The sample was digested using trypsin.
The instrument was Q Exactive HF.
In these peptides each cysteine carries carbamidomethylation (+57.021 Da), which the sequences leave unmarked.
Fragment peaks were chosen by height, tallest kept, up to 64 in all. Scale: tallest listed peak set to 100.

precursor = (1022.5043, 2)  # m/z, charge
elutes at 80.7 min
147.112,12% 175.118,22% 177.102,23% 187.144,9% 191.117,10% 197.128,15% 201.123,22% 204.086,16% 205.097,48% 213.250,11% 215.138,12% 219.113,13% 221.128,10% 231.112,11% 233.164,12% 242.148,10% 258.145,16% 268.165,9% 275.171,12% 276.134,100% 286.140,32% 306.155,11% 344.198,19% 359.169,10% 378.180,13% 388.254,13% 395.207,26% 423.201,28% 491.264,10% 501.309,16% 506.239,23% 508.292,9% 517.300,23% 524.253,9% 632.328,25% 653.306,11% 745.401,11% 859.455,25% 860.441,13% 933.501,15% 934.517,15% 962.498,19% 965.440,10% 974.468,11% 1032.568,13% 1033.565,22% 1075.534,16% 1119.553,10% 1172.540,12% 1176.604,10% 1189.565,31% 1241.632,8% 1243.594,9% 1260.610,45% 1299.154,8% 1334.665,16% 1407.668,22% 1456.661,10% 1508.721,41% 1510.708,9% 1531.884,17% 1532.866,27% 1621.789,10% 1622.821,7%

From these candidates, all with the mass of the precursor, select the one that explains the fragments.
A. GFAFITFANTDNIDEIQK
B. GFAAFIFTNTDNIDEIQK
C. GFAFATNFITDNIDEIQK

Selected: A, GFAFITFANTDNIDEIQK. Counting the matched b and y ions gives 17 for A, 12 for B and 13 for C.

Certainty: 99%
Identified fragments: 147.112: y1 | 275.171: y2 | 388.254: y3 | 517.300: y4 | 632.328: y5 | 745.401: y6 | 859.455: y7 | 974.468: y8 | 1075.534: y9 | 1189.565: y10 | 1260.610: y11 | 1407.668: y12 | 1508.721: y13 | 1621.789: y14 | 205.097: b2 | 276.134: b3 | 423.201: b4 | 258.145: y2-NH3 | 1172.540: y10-NH3 | 1243.594: y11-NH3 | 1510.708: b14-NH3 | 177.102: a2 | 395.207: a4 | 187.144: internal IT-CO | 191.117: internal FA-CO | 197.128: internal IT-H2O | 215.138: internal IT | 219.113: internal FA | 242.148: internal IQ